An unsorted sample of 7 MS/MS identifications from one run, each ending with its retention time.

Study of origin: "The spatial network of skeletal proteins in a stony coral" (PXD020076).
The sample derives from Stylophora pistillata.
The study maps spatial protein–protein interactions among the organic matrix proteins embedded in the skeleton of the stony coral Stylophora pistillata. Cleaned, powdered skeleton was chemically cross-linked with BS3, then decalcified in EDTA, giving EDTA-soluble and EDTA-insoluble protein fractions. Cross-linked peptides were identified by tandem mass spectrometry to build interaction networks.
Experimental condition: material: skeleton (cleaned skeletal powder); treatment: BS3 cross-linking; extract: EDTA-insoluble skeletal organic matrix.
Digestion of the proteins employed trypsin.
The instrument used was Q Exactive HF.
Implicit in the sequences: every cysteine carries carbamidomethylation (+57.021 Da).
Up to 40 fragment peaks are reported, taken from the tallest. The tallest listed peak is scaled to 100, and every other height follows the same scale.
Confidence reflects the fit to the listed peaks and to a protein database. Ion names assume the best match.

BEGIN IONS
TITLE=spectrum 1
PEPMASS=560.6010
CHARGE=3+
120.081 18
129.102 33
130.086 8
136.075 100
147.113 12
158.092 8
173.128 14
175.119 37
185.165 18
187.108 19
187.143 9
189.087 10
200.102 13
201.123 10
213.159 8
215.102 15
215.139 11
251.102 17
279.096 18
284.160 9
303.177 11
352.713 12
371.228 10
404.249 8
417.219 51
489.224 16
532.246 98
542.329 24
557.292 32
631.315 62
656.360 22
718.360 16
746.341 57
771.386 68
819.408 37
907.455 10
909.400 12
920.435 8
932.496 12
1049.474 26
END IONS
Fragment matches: 175.12: y1; 303.18: y2; 417.22: y3; 532.25: y4; 631.32: y5; 746.34: y6; 909.40: y7; 371.23: b3; 557.29: b5; 656.36: b6; 771.39: b7; 1049.47: b9; 158.09: y1-NH3; 187.11: DV-CO internal; 215.10: DV internal; 251.10: DY-CO internal; 279.10: DY internal; 136.08: imm Y
Proposed peptide: KIEADVDYN(+0.98)VDNQR
Confidence in the match: secure, 99%
tR = 44.2 min

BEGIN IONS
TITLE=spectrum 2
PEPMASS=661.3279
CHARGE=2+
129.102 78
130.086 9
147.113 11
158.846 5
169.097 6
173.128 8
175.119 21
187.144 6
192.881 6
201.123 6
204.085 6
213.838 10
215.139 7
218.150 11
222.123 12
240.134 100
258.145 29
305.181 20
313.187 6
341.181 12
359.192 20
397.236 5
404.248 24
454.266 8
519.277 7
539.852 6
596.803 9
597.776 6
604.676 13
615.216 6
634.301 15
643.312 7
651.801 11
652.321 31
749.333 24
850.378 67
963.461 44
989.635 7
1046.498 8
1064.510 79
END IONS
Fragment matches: 147.11: y1; 218.15: y2; 305.18: y3; 404.25: y4; 519.28: y5; 634.30: y6; 749.33: y7; 850.38: y8; 963.46: y9; 1064.51: y10; 596.80: y11^2+; 258.15: b2; 359.19: b3; 129.10: y1-H2O; 130.09: y1-NH3; 201.12: y2-NH3; 1046.50: y10-H2O; 240.13: b2-H2O; 341.18: b3-H2O; 454.27: b4-H2O; 652.32: p-H2O^2+; 187.14: TI-CO internal; 215.14: TI internal
Proposed peptide: EKTITDDDVSAK
Confidence in the match: secure, 99%
tR = 26.8 min

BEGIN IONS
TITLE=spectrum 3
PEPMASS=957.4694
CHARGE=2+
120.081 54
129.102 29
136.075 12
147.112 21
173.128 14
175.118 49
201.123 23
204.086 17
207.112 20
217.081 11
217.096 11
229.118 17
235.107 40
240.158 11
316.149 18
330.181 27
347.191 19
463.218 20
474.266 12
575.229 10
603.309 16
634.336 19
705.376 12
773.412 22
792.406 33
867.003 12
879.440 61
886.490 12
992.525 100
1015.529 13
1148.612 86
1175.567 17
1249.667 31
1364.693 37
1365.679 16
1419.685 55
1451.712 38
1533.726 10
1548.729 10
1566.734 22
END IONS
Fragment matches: 147.11: y1; 347.19: y3; 634.34: y6; 705.38: y7; 792.41: y8; 879.44: y9; 992.53: y10; 1148.61: y12; 1249.67: y13; 1364.69: y14; 1451.71: y15; 1566.73: y16; 235.11: b2; 463.22: b4; 129.10: y1-H2O; 1548.73: y16-H2O; 217.10: b2-H2O; 330.18: b3-H2O; 207.11: a2; 173.13: SL-CO internal; 201.12: SL internal; 217.08: N(+0.98)T internal; 229.12: LD internal; 316.15: SLD internal; 120.08: imm F
Proposed peptide: FSLDSN(+0.98)TGVLSSASSLAEK
Confidence in the match: secure, 99%
tR = 90.5 min

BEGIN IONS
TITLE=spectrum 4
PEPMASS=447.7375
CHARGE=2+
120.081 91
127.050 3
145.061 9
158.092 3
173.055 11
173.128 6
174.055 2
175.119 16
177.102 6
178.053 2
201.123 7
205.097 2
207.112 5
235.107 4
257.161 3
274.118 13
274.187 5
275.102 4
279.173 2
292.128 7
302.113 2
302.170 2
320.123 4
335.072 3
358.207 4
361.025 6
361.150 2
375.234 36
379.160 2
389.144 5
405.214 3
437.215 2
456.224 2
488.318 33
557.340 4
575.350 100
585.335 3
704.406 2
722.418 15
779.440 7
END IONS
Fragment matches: 175.12: y1; 274.19: y2; 375.23: y3; 488.32: y4; 575.35: y5; 722.42: y6; 779.44: y7; 173.06: b2; 320.12: b3; 158.09: y1-NH3; 257.16: y2-NH3; 358.21: y3-NH3; 557.34: y5-H2O; 279.17: y5-H2O^2+; 704.41: y6-H2O; 302.11: b3-H2O; 389.14: b4-H2O; 145.06: a2; 292.13: a3; 173.13: SI-CO internal; 177.10: GF-CO internal; 201.12: SI internal; 205.10: GF internal; 207.11: FS-CO internal; 235.11: FS internal; 302.17: SIT internal; 405.21: GFSI internal; 120.08: imm F
Proposed peptide: N(+0.98)GFSITVR
Confidence in the match: secure, 99%
tR = 64.7 min

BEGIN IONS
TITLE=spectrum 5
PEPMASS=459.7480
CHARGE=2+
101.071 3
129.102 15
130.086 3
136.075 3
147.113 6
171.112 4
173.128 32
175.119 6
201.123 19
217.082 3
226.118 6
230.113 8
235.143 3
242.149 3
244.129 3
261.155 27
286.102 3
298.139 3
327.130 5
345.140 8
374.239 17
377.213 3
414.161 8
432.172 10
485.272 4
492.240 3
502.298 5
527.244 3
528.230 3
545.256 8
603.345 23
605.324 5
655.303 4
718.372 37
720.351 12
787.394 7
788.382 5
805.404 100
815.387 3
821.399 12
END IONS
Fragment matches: 147.11: y1; 261.16: y2; 374.24: y3; 502.30: y4; 603.35: y5; 718.37: y6; 805.40: y7; 201.12: b2; 545.26: b5; 129.10: y1-H2O; 130.09: y1-NH3; 244.13: y2-NH3; 485.27: y4-NH3; 787.39: y7-H2O; 788.38: y7-NH3; 298.14: b3-H2O; 527.24: b5-H2O; 528.23: b5-NH3; 173.13: a2; 217.08: N(+0.98)T internal; 230.11: TQ internal; 242.15: QL internal; 327.13: N(+0.98)TQ-H2O internal; 345.14: N(+0.98)TQ internal; 432.17: SN(+0.98)TQ internal; 101.07: imm Q
Proposed peptide: ISN(+0.98)TQLNK
Confidence in the match: secure, 99%
tR = 26.2 min

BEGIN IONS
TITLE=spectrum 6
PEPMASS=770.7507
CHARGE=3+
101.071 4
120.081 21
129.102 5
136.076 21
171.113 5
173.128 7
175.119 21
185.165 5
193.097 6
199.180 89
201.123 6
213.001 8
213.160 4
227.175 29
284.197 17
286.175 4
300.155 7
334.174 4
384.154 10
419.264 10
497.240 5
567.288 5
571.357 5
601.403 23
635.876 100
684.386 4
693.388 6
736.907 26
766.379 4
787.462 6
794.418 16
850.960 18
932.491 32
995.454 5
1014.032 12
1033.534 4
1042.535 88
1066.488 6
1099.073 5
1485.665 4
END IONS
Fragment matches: 175.12: y1; 601.40: y5; 787.46: y7; 571.36: y10^2+; 635.88: y11^2+; 693.39: y12^2+; 736.91: y13^2+; 794.42: y14^2+; 850.96: y15^2+; 932.49: y16^2+; 1014.03: y17^2+; 1042.54: y18^2+; 1099.07: y19^2+; 227.18: b2; 284.20: b3; 684.39: y12-H2O^2+; 1033.53: y18-H2O^2+; 199.18: a2; 171.11: IG internal; 173.13: SI-CO internal; 201.12: SI internal; 334.17: IGY internal; 384.15: GYY internal; 497.24: IGYY internal; 136.08: imm Y
Proposed peptide: LIGYYIDSN(+0.98)ERVVADSILLR
Confidence in the match: secure, 99%
tR = 101.7 min

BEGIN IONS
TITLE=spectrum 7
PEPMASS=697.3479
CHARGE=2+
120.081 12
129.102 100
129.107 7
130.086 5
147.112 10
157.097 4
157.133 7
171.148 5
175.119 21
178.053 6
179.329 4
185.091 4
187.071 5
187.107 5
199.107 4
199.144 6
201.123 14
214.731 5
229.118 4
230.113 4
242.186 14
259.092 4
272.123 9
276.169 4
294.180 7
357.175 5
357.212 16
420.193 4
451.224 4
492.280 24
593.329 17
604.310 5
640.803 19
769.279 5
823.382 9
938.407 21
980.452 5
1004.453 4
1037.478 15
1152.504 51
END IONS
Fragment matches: 147.11: y1; 294.18: y2; 492.28: y4; 593.33: y5; 823.38: y7; 938.41: y8; 1037.48: y9; 1152.50: y10; 640.80: y11^2+; 242.19: b2; 357.21: b3; 129.10: y1-H2O; 130.09: y1-NH3; 276.17: y2-H2O; 199.11: TP internal; 120.08: imm F
Proposed peptide: LKDVN(+0.98)DDTPTFK
Confidence in the match: secure, 99%
tR = 44.3 min